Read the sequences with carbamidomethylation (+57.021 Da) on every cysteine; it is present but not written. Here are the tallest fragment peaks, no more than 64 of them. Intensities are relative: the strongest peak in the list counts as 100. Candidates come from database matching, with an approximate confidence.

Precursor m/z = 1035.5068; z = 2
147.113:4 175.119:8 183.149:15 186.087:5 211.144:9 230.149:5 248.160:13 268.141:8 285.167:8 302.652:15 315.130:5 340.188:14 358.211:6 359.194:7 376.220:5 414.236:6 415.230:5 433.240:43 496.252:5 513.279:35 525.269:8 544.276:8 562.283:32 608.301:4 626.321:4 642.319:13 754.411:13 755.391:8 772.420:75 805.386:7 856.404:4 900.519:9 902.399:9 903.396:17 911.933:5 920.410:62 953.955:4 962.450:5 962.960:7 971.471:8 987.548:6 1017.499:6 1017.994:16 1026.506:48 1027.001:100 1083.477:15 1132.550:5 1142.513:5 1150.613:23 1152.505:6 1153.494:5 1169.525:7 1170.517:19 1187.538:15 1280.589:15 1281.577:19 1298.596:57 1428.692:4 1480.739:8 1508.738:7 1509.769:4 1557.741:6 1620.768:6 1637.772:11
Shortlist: {"QRIDEYDYSKPIEGQTK": "99%"}
Mass error: -3.6 ppm
Bond coverage: 14 of 16
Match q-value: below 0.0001
Observed mass: 2068.999 Da
Fragment ions:
  147.113 y1
  248.160 y2
  376.220 y3
  433.240 y4
  562.283 y5
  772.420 y7
  900.519 y8
  987.548 y9
  1150.613 y10
  1428.692 y12
  1557.741 y13
  971.471 y16++
  285.167 b2
  513.279 b4
  642.319 b5
  805.386 b6
  920.410 b7
  1083.477 b8
  1170.517 b9
  1298.596 b10
  1508.738 b12
  1637.772 b13
  911.933 b15++
  962.450 b16++
  230.149 y2-H2O
  358.211 y3-H2O
  359.194 y3-NH3
  415.230 y4-H2O
  544.276 y5-H2O
  754.411 y7-H2O
  755.391 y7-NH3
  962.960 y16-NH3++
  268.141 b2-NH3
  496.252 b4-NH3
  902.399 b7-H2O
  903.396 b7-NH3
  1152.505 b9-H2O
  1153.494 b9-NH3
  1280.589 b10-H2O
  1281.577 b10-NH3
  1620.768 b13-NH3
  953.955 b16-NH3++
  1142.513 a9
  1480.739 a12
  1026.506 prec-H2O++
  1027.001 prec-NH3++
  183.149 int PI-CO
  186.087 int GQ
  211.144 int PI
  315.130 int EGQ
  340.188 int PIE
  525.269 int PIEGQ

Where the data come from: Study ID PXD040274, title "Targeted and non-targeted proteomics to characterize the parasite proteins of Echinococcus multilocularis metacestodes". Sample from Echinococcus multilocularis. The proteins underwent trypsin digestion. The spectra were recorded with HCD fragmentation.